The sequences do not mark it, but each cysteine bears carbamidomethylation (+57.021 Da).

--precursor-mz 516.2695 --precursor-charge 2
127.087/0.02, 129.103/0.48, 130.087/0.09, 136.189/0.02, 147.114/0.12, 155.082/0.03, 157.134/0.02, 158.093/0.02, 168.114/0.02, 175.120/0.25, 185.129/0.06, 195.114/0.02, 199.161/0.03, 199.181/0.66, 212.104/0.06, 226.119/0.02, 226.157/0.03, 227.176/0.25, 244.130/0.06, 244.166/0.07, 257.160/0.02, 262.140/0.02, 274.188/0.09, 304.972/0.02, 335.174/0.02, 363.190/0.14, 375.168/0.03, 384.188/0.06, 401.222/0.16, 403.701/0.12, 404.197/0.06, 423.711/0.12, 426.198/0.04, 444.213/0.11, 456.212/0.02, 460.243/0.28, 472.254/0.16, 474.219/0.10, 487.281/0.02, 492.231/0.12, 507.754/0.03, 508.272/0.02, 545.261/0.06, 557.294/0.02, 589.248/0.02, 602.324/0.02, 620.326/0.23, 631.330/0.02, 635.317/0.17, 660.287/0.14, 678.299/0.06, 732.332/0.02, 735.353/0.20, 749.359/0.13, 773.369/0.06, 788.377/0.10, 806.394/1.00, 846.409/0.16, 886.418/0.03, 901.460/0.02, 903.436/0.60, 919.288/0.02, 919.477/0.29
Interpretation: KGPNYAPER (confidence 99%)
Mods: none; Matched intensity: 25%; Cleavages seen: 7 of 8; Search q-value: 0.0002; Protein: Phenylalanine--tRNA ligase alpha subunit, cytoplasmic (At4g39280, Q9T034); Residues: 168-176; Species: Arabidopsis thaliana; Measured neutral mass: 1030.524 Da
Ion assignments:
158.093 → y1-NH3
168.114 → b2-H2O
175.120 → y1
375.168 → int. PNY
384.188 → y3-NH3
423.711 → y7^2
472.254 → y4
507.754 → p-NH3^2
631.330 → b6
635.317 → y5
732.332 → y6-NH3
749.359 → y6
846.409 → y7
886.418 → y8-NH3
903.436 → y8

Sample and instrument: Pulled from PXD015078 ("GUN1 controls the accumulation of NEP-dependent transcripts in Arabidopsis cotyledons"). Species: Arabidopsis thaliana. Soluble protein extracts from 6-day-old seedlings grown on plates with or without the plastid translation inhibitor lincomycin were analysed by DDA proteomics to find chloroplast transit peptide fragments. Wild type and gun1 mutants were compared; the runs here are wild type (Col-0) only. Experimental condition: strain: Col-0; genotype: wild type; material: seedlings (cotyledons); treatment: lincomycin; time: 6 days after sowing; extract: soluble protein fraction. Digest: trypsin. Data acquired on Q Exactive.